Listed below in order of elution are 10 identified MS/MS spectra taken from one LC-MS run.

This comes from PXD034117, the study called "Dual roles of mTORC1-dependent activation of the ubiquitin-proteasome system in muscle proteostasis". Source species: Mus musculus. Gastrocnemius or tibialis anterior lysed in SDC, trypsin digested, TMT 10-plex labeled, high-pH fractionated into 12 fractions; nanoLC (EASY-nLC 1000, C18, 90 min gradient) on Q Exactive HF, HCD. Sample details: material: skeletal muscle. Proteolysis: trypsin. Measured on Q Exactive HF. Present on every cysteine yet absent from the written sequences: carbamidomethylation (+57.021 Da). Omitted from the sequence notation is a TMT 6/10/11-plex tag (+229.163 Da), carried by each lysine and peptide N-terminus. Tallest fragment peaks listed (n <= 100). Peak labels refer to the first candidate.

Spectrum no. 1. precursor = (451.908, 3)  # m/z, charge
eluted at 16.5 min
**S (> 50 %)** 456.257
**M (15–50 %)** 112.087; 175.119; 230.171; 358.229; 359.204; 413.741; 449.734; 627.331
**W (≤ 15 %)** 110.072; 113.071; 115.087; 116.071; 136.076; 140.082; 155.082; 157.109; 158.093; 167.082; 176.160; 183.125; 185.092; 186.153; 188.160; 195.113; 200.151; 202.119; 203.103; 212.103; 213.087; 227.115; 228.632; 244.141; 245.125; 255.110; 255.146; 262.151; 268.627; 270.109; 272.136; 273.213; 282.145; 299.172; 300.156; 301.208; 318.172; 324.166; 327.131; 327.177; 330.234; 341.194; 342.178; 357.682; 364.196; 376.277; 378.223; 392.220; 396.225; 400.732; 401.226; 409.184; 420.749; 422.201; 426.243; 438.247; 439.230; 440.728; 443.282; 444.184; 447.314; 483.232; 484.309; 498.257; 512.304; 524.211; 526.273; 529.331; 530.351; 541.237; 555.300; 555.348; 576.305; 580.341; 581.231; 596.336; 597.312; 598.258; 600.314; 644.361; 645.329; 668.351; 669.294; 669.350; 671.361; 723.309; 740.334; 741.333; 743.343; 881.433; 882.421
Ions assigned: y4 (456.257); b7^2+ (449.734); y1 (175.119); b2 (358.229); tag ion (230.171); b5 (627.331); imm R-17 (112.087); y3 (359.204); y4-17 (439.230); b6^2+ (392.220); y4-18 (438.247); y3-17 (342.178); b1 (301.208); y1-17 (158.093); b4 (512.304); internal DR (272.136); a1 (273.213); y6^2+ (364.196); b7-17 (881.433); b8^2+ (498.257); internal PS (185.092); internal GPG (212.103); y4^2+ (228.632); y2 (262.151); y1-18 (157.109); a4 (484.309); y3-18 (341.194); internal PGDRD (541.237); a2 (330.234); internal PPS (282.145); internal DP (213.087); y2-17 (245.125); internal PGD (270.109); internal GDRD (444.184); b7-18^2+ (440.728); internal GP (155.082); y2-18 (244.141); internal PS-18 (167.082); internal PP (195.113); internal GPGD (327.131)
Top candidate: AGPGDRDPPSR
Conf.: 0.99
Modifications: only the fixed ones
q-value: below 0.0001

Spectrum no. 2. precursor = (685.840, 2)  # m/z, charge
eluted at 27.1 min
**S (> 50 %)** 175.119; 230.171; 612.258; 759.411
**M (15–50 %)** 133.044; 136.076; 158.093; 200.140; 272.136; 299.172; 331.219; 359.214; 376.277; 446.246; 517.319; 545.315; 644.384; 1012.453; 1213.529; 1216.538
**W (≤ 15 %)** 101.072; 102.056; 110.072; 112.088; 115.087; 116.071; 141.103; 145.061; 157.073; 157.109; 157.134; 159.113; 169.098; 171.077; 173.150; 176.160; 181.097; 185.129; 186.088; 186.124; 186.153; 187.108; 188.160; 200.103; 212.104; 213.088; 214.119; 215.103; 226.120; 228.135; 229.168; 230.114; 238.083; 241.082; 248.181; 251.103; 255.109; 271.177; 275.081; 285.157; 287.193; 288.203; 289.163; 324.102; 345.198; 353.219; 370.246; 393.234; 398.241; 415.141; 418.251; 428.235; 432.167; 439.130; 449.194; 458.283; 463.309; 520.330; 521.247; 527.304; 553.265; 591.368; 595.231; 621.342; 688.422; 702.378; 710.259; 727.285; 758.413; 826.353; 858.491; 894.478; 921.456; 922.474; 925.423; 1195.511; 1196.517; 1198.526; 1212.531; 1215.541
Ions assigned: tag ion (230.171); y4 (612.258); b5 (759.411); y1 (175.119); b3 (545.315); imm Y (136.076); b2 (446.246); b1 (359.214); b4 (644.384); a1 (331.219); y1-17 (158.093); y2-17 (272.136); y8 (1012.453); imm C(cam) (133.044); a3 (517.319); imm R-17 (112.088); y4-17 (595.231); y3-17 (432.167); a2 (418.251); b6 (922.474); y2 (289.163); y5 (727.285); internal YC (324.102); imm E (102.056); y6 (826.353); internal SV (187.108); internal CN (275.081); a6 (894.478); y7 (925.423); y3 (449.194); internal SV-18 (169.098); internal DYC (439.130); internal SV-28 (159.113); internal VD (215.103); b3-18 (527.304); b2-18 (428.235); y1-18 (157.109); y5-17 (710.259)
Top candidate: ESVVDYCNR
Conf.: 0.90
Modifications: only the fixed ones
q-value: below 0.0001

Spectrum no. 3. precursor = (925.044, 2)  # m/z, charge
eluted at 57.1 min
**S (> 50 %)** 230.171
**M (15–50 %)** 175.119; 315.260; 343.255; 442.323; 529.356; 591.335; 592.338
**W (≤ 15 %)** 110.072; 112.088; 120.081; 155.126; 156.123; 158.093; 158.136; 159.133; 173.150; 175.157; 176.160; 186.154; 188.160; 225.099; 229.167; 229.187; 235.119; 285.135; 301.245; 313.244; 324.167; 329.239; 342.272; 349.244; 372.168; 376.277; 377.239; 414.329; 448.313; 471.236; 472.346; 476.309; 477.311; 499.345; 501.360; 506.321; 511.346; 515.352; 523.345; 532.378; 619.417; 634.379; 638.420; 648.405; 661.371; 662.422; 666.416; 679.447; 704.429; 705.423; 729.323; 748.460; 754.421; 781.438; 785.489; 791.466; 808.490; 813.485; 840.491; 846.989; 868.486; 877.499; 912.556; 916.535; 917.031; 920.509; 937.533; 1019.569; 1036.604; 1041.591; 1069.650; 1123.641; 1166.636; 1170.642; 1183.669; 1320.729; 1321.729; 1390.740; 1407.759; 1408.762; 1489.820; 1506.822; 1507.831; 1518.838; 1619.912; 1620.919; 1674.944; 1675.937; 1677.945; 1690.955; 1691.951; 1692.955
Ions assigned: tag ion (230.171); b1 (343.255); y7^2+ (592.338); a1 (315.260); b2 (442.323); b3 (529.356); y1 (175.119); b4 (666.416); a4 (638.420); y3 (679.447); a2 (414.329); y9 isotope (1408.762); imm H (110.072); y4 (808.490); y7 (1183.669); b5 (813.485); y9 (1407.759); y10 isotope (1507.831); y6 (1036.604); y8 isotope (1321.729); precursor-17^2+ isotope (917.031); y10 (1506.822); internal SH (225.099); y8 (1320.729); y3-17 (662.422); internal SHF (372.168); y5 (937.533); b3-18 (511.346); b7 (1041.591); b4-18 (648.405); a5 (785.489); precursor-17^2+ (916.535); y4-17 (791.466); y7-17 (1166.636); b6 (912.556); imm R-17 (112.088); y5-17 (920.509); y2-17 (515.352); y6-17 (1019.569); internal VSHF (471.236); a3 (501.360); b8 (1170.642); internal HF (285.135); y9-17 (1390.740); imm F (120.081); internal VSH (324.167); y1-17 (158.093); y2 (532.378); internal EFK (634.379)
Top candidate: LVSHFVEEFKR
Conf.: 0.99
Modifications: only the fixed ones
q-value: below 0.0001

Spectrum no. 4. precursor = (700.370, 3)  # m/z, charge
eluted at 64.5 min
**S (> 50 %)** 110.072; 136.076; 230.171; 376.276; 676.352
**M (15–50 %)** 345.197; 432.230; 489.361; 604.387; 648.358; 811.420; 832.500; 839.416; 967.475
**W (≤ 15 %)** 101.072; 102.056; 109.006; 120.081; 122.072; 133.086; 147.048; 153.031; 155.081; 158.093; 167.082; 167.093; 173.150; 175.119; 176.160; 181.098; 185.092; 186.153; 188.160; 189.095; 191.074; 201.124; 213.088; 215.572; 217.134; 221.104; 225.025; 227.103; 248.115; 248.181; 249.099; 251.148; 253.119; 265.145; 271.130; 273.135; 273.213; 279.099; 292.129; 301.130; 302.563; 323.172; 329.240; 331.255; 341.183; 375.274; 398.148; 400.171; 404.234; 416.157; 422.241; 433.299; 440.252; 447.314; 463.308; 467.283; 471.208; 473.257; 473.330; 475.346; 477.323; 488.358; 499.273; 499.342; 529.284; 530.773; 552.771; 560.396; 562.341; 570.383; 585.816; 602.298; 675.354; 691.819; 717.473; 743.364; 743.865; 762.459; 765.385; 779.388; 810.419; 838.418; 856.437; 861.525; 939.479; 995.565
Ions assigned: imm H (110.072); tag ion (230.171); b4 (676.352); imm Y (136.076); y1 (376.276); y2 (489.361); b6 (967.475); b5 (839.416); b2 (432.230); a4 (648.358); a5 (811.420); y5 (832.500); b1 (345.197); y3 (604.387); y6 (995.565); y4 (717.473); imm F (120.081); imm Q (101.072); a6 (939.479); internal HYD (416.157); internal HY-28 (273.135); a2 (404.234); internal HY (301.130); internal SP-18 (167.082); b3 (529.284); b9^2+ (691.819); internal YD (279.099); b7^2+ (552.771); internal YQ (292.129); internal SP (185.092)
Top candidate: DSPFYQHYDLDLK
Conf.: 0.99
Modifications: only the fixed ones
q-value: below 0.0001

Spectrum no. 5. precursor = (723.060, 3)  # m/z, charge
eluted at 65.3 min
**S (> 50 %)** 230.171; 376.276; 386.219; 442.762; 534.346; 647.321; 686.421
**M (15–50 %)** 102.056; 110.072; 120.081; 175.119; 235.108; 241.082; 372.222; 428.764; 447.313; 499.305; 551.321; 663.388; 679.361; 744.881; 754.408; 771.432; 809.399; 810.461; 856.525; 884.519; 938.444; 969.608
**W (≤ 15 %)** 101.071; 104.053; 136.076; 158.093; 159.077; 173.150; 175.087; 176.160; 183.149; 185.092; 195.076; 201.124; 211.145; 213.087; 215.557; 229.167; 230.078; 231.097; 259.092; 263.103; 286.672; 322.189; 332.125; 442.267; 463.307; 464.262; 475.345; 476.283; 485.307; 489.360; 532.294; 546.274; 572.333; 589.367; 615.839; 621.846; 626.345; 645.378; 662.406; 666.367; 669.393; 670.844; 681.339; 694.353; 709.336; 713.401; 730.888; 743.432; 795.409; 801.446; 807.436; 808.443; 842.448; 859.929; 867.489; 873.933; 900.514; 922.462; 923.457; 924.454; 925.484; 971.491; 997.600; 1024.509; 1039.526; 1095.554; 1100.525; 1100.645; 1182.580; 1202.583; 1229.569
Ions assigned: tag ion (230.171); y1 (376.276); b5^2+ (386.219); y3 (534.346); b6^2+ (442.762); imm F (120.081); b5 (771.432); a6 (856.525); b7^2+ (499.305); y4 (663.388); y2 (447.313); imm E (102.056); b6 (884.519); b10^2+ (679.361); b5-17 (754.408); y5 (810.461); a7 (969.608); imm M (104.053); b7 (997.600); a5 (743.432); y4-18 (645.378); b6-17 (867.489); y7 (1039.526); y6 (925.484); b3^2+ (286.672); b9^2+ (621.846); b3 (572.333); imm Q (101.071); b10-17^2+ (670.844); b4^2+ (322.189); b4-17 (626.345)
Top candidate: RGEAQLLMNDFESAK
Conf.: 0.99
Modifications: only the fixed ones
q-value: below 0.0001

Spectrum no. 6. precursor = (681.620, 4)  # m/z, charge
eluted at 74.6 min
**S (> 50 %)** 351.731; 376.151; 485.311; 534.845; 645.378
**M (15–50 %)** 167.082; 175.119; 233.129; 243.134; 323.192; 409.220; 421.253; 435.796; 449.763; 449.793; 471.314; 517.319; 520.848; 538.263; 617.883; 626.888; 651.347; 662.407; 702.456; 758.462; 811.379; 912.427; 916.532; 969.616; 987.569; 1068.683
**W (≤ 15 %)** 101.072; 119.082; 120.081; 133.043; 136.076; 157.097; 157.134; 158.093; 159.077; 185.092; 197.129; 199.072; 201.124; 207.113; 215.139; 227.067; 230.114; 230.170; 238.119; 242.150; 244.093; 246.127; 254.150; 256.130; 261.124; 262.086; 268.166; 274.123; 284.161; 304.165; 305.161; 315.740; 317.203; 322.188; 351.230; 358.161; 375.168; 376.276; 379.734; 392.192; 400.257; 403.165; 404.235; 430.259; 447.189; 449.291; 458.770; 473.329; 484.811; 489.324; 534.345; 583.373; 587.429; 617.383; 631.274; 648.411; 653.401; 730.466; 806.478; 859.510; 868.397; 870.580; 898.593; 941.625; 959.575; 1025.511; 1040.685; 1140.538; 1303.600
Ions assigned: b5^2+ (485.311); b6^2+ (534.845); b2^2+ (351.731); internal PYD (376.151); y7 (912.427); b4^2+ (449.793); b8-18^2+ (617.883); b2 (702.456); b8^2+ (626.888); y6 (811.379); b5 (969.616); b6 (1068.683); y1 (175.119); y3 (409.220); y5 (651.347); internal PS-18 (167.082); b9^2+ (662.407); internal LE (243.134); y4 (538.263); internal PSA-18 (238.119); y9 (1140.538); b9-18^2+ (653.401); y8 (1025.511); tag ion (230.170); internal IT (215.139); internal CL-28 (246.127); imm F (120.081); internal PS (185.092); internal TC (262.086); imm Y (136.076); internal PV (197.129); y4-17^2+ (261.124); y2-17 (305.161); y1-17 (158.093); internal SA (159.077); y10 (1303.600); imm C(cam) (133.043); b1 (587.429); internal PSA (256.130); a6 (1040.685); internal CL (274.123); y2 (322.188); b7^2+ (583.373); internal CLE (403.165); y3-17 (392.192); internal PSAPYD (631.274); internal VPS (284.161); internal APYD (447.189); b3^2+ (400.257); internal ITC (375.168); internal PS-28 (157.097); a5 (941.625); internal PVA (268.166)
Top candidate: KDPVAVPSAPYDITCLESFR
Conf.: 0.99
Modifications: only the fixed ones
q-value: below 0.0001

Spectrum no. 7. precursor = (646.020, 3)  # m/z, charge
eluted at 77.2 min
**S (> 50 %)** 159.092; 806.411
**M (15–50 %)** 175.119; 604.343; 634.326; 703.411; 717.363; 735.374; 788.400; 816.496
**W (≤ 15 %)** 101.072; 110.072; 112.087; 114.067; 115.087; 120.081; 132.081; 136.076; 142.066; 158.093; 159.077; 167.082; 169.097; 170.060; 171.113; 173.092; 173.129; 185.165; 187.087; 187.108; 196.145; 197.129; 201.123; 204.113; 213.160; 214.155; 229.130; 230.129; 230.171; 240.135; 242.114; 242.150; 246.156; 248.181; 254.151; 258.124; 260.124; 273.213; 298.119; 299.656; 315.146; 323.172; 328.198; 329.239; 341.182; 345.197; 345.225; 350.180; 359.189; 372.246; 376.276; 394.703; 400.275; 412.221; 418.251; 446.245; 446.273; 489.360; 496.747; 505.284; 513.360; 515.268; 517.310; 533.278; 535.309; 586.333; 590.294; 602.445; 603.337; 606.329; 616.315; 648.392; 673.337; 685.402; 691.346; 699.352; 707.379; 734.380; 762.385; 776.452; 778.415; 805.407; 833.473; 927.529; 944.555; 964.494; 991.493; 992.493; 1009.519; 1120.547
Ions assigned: imm W (159.092); b6 (806.411); y7 (703.411); b5 (735.374); y6 (604.343); b5-18 (717.363); y8 (816.496); y1 (175.119); b6-18 (788.400); b4 (634.326); tag ion (230.171); a6 (778.415); b4-18 (616.315); y5 (517.310); y9 (944.555); imm Q (101.072); b3 (533.278); a5 (707.379); b7 (992.493); b1 (345.197); y9-17 (927.529); y2-17 (229.130); internal WQ (315.146); internal SAT-18 (242.114); b2 (446.245); internal SAT (260.124); y1-17 (158.093); y4 (446.273); b8 (1120.547); a7 (964.494); internal QI-28 (214.155); internal IV-28 (185.165); y2 (246.156); internal AW (258.124); a4 (606.329); y3-17 (328.198); y3 (345.225); internal TV (201.123); y7-18 (685.402); internal QI (242.150); internal VS (187.108); internal TV-28 (173.129); a2 (418.251); a3 (505.284); y6-18 (586.333); internal IV (213.160); b3-18 (515.268); internal TA (173.092); imm R-17 (112.087); internal VA (171.113); internal SA (159.077); internal VS-18 (169.097); internal AW-28 (230.129)
Top candidate: DTSTTAWQIVSATVAR
Conf.: 0.99
Modifications: only the fixed ones
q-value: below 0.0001
Apparently also in the isolation window: AAYLQGLNSADLLK, 3+, precursor 645.72. Ions: b2 (372.246); y1 (376.276); y2 (489.360); b3 (535.309); y3 (602.445); b4 (648.392); b5 (776.452); b6 (833.473)

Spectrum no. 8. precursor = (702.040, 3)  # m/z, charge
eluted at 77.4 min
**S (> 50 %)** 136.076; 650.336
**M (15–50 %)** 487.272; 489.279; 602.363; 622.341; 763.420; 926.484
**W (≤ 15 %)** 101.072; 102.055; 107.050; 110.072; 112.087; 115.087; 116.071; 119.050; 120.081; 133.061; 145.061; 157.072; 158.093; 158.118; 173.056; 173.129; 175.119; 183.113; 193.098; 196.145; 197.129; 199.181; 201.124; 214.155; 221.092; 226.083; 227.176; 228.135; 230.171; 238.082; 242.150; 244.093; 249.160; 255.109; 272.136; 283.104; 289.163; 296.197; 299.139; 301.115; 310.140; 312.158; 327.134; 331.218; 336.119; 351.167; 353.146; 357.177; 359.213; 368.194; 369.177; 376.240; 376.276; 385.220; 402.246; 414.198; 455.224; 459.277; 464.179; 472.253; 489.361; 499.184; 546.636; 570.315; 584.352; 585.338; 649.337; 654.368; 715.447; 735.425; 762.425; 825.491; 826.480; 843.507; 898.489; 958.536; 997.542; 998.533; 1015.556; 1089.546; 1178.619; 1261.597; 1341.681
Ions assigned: imm Y (136.076); b3 (650.336); b4 (763.420); b2 (487.272); y5 (602.363); y4 (489.279); a3 (622.341); b5 (926.484); b1 (359.213); y1 (175.119); tag ion (230.171); a4 (735.425); y6 (715.447); y2-17 (272.136); y9 (1015.556); y7 (843.507); a5 (898.489); y7-17 (826.480); internal YY-28 (299.139); imm Q (101.072); internal GDQ (301.115); internal LS-28 (173.129); a2 (459.277); internal YGD (336.119); internal DQ (244.093); internal GD (173.056); internal LS (201.124); y10 (1178.619); y3 (402.246); y2 (289.163); internal YG (221.092); y1-17 (158.093); a1 (331.218); y8 (958.536); imm R-17 (112.087); y4-17 (472.253); b8 (1261.597); y3-17 (385.220); b6 (1089.546); internal YY (327.134); y5-17 (585.338); internal YGDQ (464.179); internal LN (228.135); internal QL (242.150); internal GDQL (414.198); internal QL-28 (214.155); internal GD-28 (145.061); internal LS-18 (183.113); y5-18 (584.352); y9-17 (998.533); y7-18 (825.491); internal LL (227.176); imm E (102.055); internal YG-28 (193.098); internal LL-28 (199.181); y9-18 (997.542); internal DQL (357.177); internal YYGD (499.184); y11 (1341.681)
Top candidate: EQYLYYGDQLLSLNR
Conf.: 0.99
Modifications: only the fixed ones
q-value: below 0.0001

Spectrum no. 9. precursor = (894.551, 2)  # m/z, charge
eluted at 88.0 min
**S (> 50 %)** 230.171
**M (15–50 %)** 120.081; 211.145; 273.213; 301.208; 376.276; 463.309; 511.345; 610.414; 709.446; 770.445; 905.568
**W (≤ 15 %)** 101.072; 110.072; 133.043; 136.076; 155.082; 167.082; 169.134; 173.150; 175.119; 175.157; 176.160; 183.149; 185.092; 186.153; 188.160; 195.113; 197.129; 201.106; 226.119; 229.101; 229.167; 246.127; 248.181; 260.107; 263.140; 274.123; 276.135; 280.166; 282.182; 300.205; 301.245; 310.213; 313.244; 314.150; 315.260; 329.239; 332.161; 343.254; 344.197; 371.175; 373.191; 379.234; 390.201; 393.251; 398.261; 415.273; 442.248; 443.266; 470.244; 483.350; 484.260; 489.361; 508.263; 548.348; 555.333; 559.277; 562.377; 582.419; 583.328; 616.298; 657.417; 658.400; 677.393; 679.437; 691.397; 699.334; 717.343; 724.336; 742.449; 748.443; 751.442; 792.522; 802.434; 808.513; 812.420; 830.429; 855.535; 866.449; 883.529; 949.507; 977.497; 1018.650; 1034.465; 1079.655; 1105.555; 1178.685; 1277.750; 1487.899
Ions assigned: tag ion (230.171); b1 (301.208); y6 (905.568); a1 (273.213); y2 (463.309); b5 (770.445); y1 (376.276); imm F (120.081); b3 (511.345); internal PL (211.145); b4 (610.414); y4 (709.446); internal PL-28 (183.149); y3 (562.377); internal PLVC (470.244); internal PLV (310.213); b6 (883.529); a3 (483.350); internal PVF (344.197); internal PV (197.129); internal PV-28 (169.134); a4 (582.419); b2 (398.261); a5 (742.449); internal CLP (371.175); a6 (855.535); y8 (1178.685); internal PLVCL (583.328); y7 (1018.650); internal VC (260.107); internal CL-28 (246.127); internal CL (274.123); y5 (808.513); b8 (1079.655); imm C(cam) (133.043); internal PVFV (443.266); y11 (1487.899); internal LVC (373.191); y9 (1277.750)
Top candidate: APLVCLPVFVSK
Conf.: 0.99
Modifications: only the fixed ones
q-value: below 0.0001

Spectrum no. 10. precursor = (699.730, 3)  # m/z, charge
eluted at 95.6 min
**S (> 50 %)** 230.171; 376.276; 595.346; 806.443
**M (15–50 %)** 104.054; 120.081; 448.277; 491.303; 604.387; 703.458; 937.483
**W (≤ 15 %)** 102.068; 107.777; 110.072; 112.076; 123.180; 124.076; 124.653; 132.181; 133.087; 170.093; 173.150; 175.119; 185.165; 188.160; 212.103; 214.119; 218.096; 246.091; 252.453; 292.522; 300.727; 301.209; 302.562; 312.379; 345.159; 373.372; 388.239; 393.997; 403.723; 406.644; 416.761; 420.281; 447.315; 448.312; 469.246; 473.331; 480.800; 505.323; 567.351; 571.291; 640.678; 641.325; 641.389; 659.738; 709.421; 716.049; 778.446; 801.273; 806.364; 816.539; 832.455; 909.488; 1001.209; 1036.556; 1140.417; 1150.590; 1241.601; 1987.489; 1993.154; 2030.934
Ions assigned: b5 (806.443); y1 (376.276); b3 (595.346); tag ion (230.171); imm M (104.054); y4 (703.458); b6 (937.483); y2 (491.303); b2 (448.277); y3 (604.387); imm F (120.081); a3 (567.351); internal NM (246.091); internal PN (212.103); b1 (301.209); a6 (909.488); internal VN (214.119); internal NM-28 (218.096); y5 (816.539); b8 (1150.590); a2 (420.281); internal NMV (345.159); a5 (778.446); b7 (1036.556)
Top candidate: AFFPNMVNMIVLDK
Conf.: 0.99
Modifications: only the fixed ones
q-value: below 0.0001